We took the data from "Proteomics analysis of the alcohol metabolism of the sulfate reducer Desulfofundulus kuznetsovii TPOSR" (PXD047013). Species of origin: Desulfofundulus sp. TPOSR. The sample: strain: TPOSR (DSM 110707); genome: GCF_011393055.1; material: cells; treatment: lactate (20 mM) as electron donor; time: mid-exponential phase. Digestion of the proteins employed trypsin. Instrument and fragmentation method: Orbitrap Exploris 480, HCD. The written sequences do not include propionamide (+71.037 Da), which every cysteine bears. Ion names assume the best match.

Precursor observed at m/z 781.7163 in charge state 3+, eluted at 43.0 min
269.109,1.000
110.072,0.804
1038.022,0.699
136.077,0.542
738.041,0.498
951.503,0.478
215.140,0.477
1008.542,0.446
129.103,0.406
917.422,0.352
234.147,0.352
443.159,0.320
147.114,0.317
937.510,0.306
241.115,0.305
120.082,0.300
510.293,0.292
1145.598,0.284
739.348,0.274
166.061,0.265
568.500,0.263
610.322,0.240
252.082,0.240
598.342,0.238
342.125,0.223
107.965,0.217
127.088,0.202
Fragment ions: 147.114 (y1) | 234.147 (y2) | 510.293 (y4) | 937.510 (y8) | 1008.542 (y9) | 1145.598 (y10) | 1038.022 (y19++) | 738.041 (y20+++) | 269.109 (b2) | 443.159 (b3) | 739.348 (b14++) | 917.422 (b17++) | 129.103 (y1-H2O) | 241.115 (a2) | 110.072 (H immonium) | 136.077 (Y immonium)
Peptide call: MHCSNLAADALHAAIQDYLSK, 90%
PTMs: only the fixed ones; Elemental formula: C100H159N29O32S2; Precursor mass error: +5.3 ppm; Explained intensity: 70%; Backbone bonds with an ion: 10 of 20; Protein match: Nitrogen fixation protein NifU (SAMN02745219_02286, A0A1M6IDA3); Protein positions: 100-120; Precursor neutral mass: 2342.127 Da; Order not shown by the fragments: S4-L11, I15-D17, Y18-L19